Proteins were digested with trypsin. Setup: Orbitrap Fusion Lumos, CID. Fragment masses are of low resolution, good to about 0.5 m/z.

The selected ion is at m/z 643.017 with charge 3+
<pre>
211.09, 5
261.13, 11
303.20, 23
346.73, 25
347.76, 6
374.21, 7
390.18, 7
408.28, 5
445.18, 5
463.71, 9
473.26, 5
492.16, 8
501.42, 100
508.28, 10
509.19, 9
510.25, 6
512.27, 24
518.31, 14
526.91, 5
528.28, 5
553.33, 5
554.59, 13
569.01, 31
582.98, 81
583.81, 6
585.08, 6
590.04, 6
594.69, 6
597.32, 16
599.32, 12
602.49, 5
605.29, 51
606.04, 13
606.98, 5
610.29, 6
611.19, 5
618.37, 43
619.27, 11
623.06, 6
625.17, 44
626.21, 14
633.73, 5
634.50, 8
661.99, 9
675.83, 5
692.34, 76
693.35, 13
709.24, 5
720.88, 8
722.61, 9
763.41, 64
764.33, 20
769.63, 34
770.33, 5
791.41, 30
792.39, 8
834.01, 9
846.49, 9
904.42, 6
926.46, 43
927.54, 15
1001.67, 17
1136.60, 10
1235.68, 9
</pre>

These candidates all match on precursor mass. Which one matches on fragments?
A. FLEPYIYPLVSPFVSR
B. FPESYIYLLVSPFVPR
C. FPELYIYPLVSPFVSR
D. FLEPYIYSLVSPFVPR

Option A: FLEPYIYPLVSPFVSR. How many b and y ions match? 19 for A, 2 for B, 16 for C and 11 for D.

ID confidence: 99%
Assignments: y4 508.28, y5 605.29, y5++ 303.20, y6 692.34, y6++ 346.73, y7 791.41, y8 904.42, y9 1001.67, y9++ 501.42, y10++ 582.98, y12++ 720.88, y13++ 769.63, b2 261.13, b3 390.18, b6 763.41, b7 926.46, b7++ 463.71, b8++ 512.27, b9 1136.60, b9++ 569.01, b10 1235.68, b10++ 618.37, b11++ 661.99, y6 13C 693.35, b6 13C 764.33, y7 13C 792.39, b7 13C 927.54